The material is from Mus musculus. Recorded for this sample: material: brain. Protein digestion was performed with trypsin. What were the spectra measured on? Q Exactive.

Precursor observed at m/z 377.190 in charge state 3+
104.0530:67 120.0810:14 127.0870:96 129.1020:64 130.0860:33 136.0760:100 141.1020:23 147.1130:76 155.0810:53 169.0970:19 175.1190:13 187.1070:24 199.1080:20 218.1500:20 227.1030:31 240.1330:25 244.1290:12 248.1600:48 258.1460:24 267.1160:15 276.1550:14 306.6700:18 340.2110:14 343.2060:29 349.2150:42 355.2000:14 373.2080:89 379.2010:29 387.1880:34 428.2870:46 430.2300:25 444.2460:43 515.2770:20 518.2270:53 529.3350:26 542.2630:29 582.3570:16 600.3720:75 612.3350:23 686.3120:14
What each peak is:
104.0530,immonium M
129.1020,y1-H2O
130.0860,y1-NH3
147.1130,y1
187.1070,y3 2+
240.1330,b2-H2O
258.1460,b2
276.1550,y2
306.6700,y6 2+
355.2000,y3-H2O
373.2080,y3
387.1880,b3
444.2460,y4
515.2770,y5
518.2270,b4
612.3350,y6
686.3120,b6
Likeliest peptide: KEEMPAAPEK
Probability correct: 0.99
Runners-up: none found
Calculated mass: 1128.5485 Da
Cleavages seen: 8 of 9
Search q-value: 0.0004
Protein match: Neurofilament heavy polypeptide (Nefh, P19246)
Precursor neutral mass: 1128.548 Da
Order not fixed by the main ion series: K1-E2